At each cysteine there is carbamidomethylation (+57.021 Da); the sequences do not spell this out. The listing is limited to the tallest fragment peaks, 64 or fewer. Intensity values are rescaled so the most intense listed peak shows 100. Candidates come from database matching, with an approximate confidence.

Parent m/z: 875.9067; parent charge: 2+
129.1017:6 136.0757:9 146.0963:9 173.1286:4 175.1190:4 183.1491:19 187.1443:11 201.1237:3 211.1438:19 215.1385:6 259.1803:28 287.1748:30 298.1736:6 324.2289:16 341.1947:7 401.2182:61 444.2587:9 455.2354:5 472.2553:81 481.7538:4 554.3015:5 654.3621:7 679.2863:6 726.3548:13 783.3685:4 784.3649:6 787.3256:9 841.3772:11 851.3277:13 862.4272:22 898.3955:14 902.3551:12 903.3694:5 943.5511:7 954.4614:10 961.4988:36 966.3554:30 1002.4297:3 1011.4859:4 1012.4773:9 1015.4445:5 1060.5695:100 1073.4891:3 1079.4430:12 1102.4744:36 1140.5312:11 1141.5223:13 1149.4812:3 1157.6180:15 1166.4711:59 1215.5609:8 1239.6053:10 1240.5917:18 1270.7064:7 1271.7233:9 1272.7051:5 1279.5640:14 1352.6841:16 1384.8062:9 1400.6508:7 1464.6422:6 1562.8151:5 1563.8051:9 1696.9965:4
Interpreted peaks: no assignments
Peptide call: unknown

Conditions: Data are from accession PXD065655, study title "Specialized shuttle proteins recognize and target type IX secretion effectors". The specimen is from Flavobacterium johnsoniae. Recorded for this sample: strain: CJ1827 (streptomycin-resistant derivative of ATCC 17061); material: cell lysate; medium: Casitone Yeast Extract (CYE); extract: anti-GFP co-immunoprecipitation after DSSO cross-linking. Cleaved with trypsin. MS instrument: Q Exactive Plus. Fragments with a clear isotope pattern were recalculated as singly charged ions.